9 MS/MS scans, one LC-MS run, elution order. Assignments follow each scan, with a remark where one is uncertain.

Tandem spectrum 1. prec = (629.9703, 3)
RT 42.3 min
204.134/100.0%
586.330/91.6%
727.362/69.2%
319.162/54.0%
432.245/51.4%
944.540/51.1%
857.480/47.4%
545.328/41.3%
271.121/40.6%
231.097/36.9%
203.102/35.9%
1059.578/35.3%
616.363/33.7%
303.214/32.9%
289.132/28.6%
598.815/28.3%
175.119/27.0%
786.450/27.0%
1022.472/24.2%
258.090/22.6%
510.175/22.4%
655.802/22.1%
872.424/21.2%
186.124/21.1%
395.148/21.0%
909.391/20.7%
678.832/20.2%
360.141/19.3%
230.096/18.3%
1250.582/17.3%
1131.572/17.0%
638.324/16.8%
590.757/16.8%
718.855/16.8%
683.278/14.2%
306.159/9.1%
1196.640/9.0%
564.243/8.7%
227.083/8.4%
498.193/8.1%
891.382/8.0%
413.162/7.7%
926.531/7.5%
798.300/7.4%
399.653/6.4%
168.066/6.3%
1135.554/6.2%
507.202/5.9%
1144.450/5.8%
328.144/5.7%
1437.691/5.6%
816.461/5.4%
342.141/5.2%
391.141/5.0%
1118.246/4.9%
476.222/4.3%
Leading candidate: unidentified
Measured neutral mass: 1886.889 Da

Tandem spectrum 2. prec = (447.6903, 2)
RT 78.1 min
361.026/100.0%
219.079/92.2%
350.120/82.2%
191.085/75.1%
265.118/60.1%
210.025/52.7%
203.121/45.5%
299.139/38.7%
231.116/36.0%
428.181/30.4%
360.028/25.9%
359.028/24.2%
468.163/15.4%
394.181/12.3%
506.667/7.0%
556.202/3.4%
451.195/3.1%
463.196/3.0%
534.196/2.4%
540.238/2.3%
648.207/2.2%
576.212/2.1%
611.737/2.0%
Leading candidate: no reliable match
Measured neutral mass: 893.366 Da

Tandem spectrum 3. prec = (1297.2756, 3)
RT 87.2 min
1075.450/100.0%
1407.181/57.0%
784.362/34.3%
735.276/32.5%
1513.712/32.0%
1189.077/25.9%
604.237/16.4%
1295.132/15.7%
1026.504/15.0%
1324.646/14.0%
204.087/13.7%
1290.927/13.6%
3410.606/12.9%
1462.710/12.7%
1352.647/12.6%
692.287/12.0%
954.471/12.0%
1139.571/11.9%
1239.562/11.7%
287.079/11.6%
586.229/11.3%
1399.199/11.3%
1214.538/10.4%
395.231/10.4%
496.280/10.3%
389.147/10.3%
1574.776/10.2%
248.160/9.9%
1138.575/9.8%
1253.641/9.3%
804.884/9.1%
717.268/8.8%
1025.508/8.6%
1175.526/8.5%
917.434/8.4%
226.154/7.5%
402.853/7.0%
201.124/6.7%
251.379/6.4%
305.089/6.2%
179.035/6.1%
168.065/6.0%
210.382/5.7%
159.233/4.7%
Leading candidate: GSC[+57.0215]VEAMKPDPKPDGLSEH[+15.9949]YDVHADIAAVC[+57.0215]QTFTK
ID confidence: 30%
Next best: GSC[+57.0215]VEAMKPDPKPDGLSEHYDVH[+15.9949]ADIAAVC[+57.0215]QTFTK [30%]; GSC[+57.0215]VEAMKPDP[+15.9949]KPDGLSEHYDVHADIAAVC[+57.0215]QTFTK [15%]; GSC[+57.0215]VEAMKPDPKP[+15.9949]DGLSEHYDVHADIAAVC[+57.0215]QTFTK [15%]
The peaks do not settle the modification site.
Measured neutral mass: 3888.805 Da
Peak assignments for the first candidate: internal-LS (201.124) | internal-KP (226.154) | y2 (248.160) | b3-H2O (287.079) | b3 (305.089) | internal-C[+57.0215]VE (389.147) | y3 (395.231) | y4 (496.280) | b6-H2O (586.229) | b6 (604.237) | b7-H2O (717.268) | b7 (735.276) | y6 (784.362) | y8 (954.471) | y9 (1025.508) | b10 (1075.450) | y10 (1138.575) | y10 M+1 (1139.571) | y11 (1253.641) | y12 (1324.646)

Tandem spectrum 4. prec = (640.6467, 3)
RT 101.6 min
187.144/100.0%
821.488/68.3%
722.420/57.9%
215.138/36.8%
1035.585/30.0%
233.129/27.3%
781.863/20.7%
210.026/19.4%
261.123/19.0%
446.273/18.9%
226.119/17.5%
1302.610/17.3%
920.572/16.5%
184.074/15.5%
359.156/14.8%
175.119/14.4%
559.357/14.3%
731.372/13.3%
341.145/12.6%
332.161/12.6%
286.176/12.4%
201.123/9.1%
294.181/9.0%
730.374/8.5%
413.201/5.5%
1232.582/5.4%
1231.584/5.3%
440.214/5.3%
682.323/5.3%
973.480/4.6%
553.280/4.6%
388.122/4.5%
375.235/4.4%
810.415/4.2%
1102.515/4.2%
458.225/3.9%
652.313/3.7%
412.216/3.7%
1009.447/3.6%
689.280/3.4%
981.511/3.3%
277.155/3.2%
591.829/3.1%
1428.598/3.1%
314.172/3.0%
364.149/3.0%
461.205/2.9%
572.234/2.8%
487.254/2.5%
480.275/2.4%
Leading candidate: none found
Measured neutral mass: 1918.918 Da

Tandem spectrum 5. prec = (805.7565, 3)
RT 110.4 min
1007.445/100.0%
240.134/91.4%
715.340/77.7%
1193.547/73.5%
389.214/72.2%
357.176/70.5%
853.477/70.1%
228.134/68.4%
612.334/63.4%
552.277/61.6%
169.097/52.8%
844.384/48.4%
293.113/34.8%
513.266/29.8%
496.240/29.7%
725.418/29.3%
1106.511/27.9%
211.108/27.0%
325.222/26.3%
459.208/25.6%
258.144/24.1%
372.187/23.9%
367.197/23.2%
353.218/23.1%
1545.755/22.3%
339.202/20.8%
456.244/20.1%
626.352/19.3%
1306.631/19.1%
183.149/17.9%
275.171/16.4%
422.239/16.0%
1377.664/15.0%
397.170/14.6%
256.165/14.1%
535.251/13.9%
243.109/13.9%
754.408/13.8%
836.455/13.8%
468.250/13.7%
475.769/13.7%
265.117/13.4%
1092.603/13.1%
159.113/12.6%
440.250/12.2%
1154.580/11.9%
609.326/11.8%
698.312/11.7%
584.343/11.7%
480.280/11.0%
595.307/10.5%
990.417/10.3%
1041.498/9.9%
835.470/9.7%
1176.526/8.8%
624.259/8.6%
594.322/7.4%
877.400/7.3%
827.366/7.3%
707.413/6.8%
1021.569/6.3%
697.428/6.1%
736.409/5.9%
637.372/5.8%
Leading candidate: no peptide assigned
Measured neutral mass: 2414.248 Da

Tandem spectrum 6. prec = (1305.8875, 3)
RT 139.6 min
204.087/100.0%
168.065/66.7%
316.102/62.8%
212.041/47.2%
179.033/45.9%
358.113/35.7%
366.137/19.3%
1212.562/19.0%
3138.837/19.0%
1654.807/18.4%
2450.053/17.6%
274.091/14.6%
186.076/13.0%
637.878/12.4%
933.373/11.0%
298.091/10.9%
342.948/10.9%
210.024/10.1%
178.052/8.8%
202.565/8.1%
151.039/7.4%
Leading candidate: unidentified
Measured neutral mass: 3914.641 Da

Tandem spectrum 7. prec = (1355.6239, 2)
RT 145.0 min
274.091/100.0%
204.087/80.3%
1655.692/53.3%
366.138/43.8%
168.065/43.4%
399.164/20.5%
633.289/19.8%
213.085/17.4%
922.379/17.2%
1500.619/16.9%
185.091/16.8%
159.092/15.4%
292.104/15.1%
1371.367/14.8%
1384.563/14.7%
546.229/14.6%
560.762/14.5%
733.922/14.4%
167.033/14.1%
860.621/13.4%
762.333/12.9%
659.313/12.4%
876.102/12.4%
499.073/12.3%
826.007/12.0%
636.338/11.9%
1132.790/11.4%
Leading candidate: IVPSPDWFLGVDSFDLC[+57.0215]EGDQWK
ID confidence: 60%
Next best: something unlisted [40%]
Measured neutral mass: 2709.233 Da
Peak assignments: imm(W) (159.092) | internal-PDW (399.164) | internal-PDWF (546.229) | y5 (633.289) | internal-PDWFL (659.313) | y6 (762.333) | y7 (922.379) | y11 (1384.563) | y14 (1655.692)

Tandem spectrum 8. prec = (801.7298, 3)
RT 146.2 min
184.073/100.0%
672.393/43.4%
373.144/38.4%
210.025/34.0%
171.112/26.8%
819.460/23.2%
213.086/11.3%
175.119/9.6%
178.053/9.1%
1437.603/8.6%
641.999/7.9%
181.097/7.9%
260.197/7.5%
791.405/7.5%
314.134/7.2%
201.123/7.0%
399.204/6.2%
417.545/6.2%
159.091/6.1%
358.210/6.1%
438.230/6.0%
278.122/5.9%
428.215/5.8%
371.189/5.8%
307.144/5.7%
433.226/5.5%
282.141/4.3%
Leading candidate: no peptide assigned
Measured neutral mass: 2402.168 Da

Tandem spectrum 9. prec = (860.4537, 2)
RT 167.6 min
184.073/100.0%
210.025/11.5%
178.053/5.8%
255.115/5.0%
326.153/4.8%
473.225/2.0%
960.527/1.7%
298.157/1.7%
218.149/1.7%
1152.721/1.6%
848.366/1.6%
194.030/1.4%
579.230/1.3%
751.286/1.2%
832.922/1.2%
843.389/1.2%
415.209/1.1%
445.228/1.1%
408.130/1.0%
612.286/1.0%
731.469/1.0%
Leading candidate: none found
Measured neutral mass: 1718.893 Da

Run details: Taxon: Salmo salar. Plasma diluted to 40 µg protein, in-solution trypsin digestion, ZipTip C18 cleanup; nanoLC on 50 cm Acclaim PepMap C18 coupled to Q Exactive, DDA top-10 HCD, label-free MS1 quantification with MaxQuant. Sample conditions: material: blood plasma. The proteins were cleaved with trypsin. Measurements were performed with Q Exactive as the instrument.